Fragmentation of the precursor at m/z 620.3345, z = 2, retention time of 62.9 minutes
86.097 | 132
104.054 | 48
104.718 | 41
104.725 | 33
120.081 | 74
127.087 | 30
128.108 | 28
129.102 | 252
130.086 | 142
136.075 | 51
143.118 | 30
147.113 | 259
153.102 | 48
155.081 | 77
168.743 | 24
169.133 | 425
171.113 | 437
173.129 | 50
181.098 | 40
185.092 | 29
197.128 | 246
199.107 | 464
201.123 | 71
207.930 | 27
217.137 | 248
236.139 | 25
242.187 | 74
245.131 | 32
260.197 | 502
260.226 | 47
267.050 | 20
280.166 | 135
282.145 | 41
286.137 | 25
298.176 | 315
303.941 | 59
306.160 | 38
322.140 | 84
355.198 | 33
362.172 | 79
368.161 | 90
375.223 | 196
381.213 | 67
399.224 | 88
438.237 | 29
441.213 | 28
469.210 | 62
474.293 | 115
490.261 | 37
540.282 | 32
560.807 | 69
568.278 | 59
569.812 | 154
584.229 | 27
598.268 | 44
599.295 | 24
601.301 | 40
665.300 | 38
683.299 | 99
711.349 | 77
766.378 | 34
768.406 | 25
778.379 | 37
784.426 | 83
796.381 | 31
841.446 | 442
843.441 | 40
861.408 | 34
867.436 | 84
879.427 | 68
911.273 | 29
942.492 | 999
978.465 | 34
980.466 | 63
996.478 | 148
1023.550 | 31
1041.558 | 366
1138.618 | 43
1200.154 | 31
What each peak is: 86.10 [L/I immonium]; 120.08 [F immonium]; 129.10 [y_1-H2O]; 130.09 [y_1-NH3]; 136.08 [Y immonium]; 147.11 [y_1]; 169.13 [internal-PV-CO]; 171.11 [a_2]; 173.13 [internal-VT-CO]; 181.10 [b_2-H2O]; 197.13 [internal-PV]; 199.11 [b_2]; 201.12 [internal-VT]; 242.19 [y_2-H2O]; 260.20 [y_2]; 280.17 [b_3-H2O]; 298.18 [b_3]; 322.14 [internal-TGY]; 355.20 [internal-PVTG]; 362.17 [internal-FVD]; 368.16 [internal-GYF]; 375.22 [y_3]; 381.21 [b_4-H2O]; 399.22 [b_4]; 438.24 [b_5-H2O]; 469.21 [internal-TGYF]; 474.29 [y_4]; 560.81 [y_10-H2O++]; 569.81 [y_10++]; 601.30 [b_6-H2O]; 766.38 [b_7]; 784.43 [y_6]; 841.45 [y_7]; 942.49 [y_8]; 980.47 [b_9]; 1023.55 [y_9-H2O]; 1041.56 [y_9]; 1138.62 [y_10]
Suggested sequence: TPVTGYFVDLK
Match confidence: very high, 99%
Lower-ranked matches: nothing close
PTMs: none; Monoisotopic mass: 1238.6547 Da; Precursor mass error: -0.2 ppm; Explained intensity: 78%; Bonds covered: 9 of 10; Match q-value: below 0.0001; Protein: Myomesin-1 (Myom1, Q62234); Protein positions: 1050-1060; Taxon: Mus musculus; Precursor neutral mass: 1238.654 Da; Order not shown by the fragments: Y6-F7
Likely interfering peptide: MIEGVLYEMR, charge 2, m/z 620.81; its peaks: 245.13 [b_2]; 306.16 [y_2]; 598.27 [y_4]; 711.35 [y_5]; 867.44 [y_7]; 996.48 [y_8]

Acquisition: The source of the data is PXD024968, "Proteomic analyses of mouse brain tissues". Sample from Mus musculus. The protease used was trypsin. Instrument and fragmentation method: Q Exactive HF, HCD.